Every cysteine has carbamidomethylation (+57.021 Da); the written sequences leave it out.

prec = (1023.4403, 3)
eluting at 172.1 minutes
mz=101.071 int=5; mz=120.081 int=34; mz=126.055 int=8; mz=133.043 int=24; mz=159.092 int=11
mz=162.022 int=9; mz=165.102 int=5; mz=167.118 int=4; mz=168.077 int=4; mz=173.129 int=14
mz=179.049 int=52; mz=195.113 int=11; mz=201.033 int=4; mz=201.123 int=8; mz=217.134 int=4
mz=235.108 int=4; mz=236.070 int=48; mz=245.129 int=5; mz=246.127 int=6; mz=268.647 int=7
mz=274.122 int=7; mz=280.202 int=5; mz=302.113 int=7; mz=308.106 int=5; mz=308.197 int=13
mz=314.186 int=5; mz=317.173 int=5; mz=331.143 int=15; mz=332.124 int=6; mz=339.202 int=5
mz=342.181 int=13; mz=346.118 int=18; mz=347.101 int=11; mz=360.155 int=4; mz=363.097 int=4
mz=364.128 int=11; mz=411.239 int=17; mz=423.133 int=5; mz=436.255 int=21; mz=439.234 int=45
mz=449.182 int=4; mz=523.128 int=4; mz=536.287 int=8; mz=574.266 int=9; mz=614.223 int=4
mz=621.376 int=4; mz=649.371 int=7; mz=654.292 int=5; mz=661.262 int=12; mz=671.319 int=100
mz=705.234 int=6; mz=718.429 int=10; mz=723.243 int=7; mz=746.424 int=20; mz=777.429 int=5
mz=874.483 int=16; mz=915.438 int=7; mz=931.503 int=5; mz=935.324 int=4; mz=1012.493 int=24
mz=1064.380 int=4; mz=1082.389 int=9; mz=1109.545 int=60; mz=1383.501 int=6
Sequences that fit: {"TVSDCCPDFWDFCLGVPPPFPPIQGC": 0.99}
Mods: only the fixed ones
Elemental formula: C138H194N32O40S4
Monoisotopic mass: 3067.3013 Da
Precursor mass error: -0.7 ppm
Backbone bonds with an ion: 13 of 25
Protein's organism: Homo sapiens
Observed mass: 3067.299 Da
Fragment annotation: {"y6+": 671.319, "y10+": 1109.545, "y1+": 179.049, "y2+": 236.070, "int(PPPF)": 439.234, "Imm-F": 120.081, "Imm-C(cam)": 133.043, "y9+": 1012.493, "int(PPIQ)": 436.255, "y3-H2O+": 346.118, "int(CLG)": 331.143, "a2+": 173.129, "int(PPI)": 308.197, "int(PPF)": 342.181, "int(PDFWD)": 661.262, "y3+": 364.128, "int(PP)": 195.113, "Imm-W": 159.092, "y3-NH3+": 347.101, "b9+": 1082.389, "y5+": 574.266, "int(PPPFP)": 536.287, "b2+": 201.123, "y8+": 915.438, "int(WD)": 302.113, "int(PPFPPI)": 649.371, "int(CL)": 274.122, "b6+": 723.243, "b11+": 1383.501, "b6-H2O+": 705.234, "int(CL-CO)": 246.127, "Imm-Q": 101.071, "int(PF)": 245.129, "y6-NH3+": 654.292, "int(FC)": 308.106, "int(PIQ)": 339.202, "int(DFC)": 423.133, "int(PP-CO)": 167.118, "b9-H2O+": 1064.380, "int(PDF)": 360.155, "int(PF-CO)": 217.134, "b8+": 935.324, "int(DFW)": 449.182, "int(SDCC)": 523.128, "int(SDC)": 363.097}

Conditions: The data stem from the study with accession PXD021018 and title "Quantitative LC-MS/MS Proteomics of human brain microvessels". The sample derives from Homo sapiens. Sample details: material: brain microvessels; extract: tryptic peptides (FASP). The digestion used trypsin. How were the spectra acquired? On Q Exactive HF, using HCD.